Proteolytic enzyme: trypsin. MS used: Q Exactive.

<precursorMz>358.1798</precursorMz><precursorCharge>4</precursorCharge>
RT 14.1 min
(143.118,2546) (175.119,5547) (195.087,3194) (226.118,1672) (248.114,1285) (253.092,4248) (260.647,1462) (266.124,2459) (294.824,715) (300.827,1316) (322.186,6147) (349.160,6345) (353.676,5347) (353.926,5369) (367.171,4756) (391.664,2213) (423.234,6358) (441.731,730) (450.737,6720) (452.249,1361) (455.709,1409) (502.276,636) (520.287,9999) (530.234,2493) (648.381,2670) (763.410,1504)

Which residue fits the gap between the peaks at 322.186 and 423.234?
The residue matching the gap of 101.048 is threonine (T), residue mass 101.048.

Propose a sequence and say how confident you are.
HGATYHDKPTFR
Match confidence: 0.99

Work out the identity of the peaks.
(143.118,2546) [unassigned] (175.119,5547) [y1] (195.087,3194) [b2] (226.118,1672) [unassigned] (248.114,1285) [b3-H2O] (253.092,4248) [internal-HD] (260.647,1462) [y4++] (266.124,2459) [b3] (294.824,715) [unassigned] (300.827,1316) [y7+++] (322.186,6147) [y2] (349.160,6345) [b4-H2O] (353.676,5347) [p-H2O++++] (353.926,5369) [p-NH3++++] (367.171,4756) [b4] (391.664,2213) [b7++] (423.234,6358) [y3] (441.731,730) [y7-H2O++] (450.737,6720) [y7++] (452.249,1361) [unassigned] (455.709,1409) [b8++] (502.276,636) [y4-H2O] (520.287,9999) [y4] (530.234,2493) [b5] (648.381,2670) [y5] (763.410,1504) [y6]

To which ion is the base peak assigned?
It is y4 at m/z 520.287: the last 4 residues (PTFR), charge 1+.

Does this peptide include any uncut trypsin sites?
No, none.

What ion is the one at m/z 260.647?
The identity of the m/z 260.647 peak is y4++: the last 4 residues (PTFR), charge 2+.

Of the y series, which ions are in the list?
y1, y2, y3, y4, y5, y6 and y7.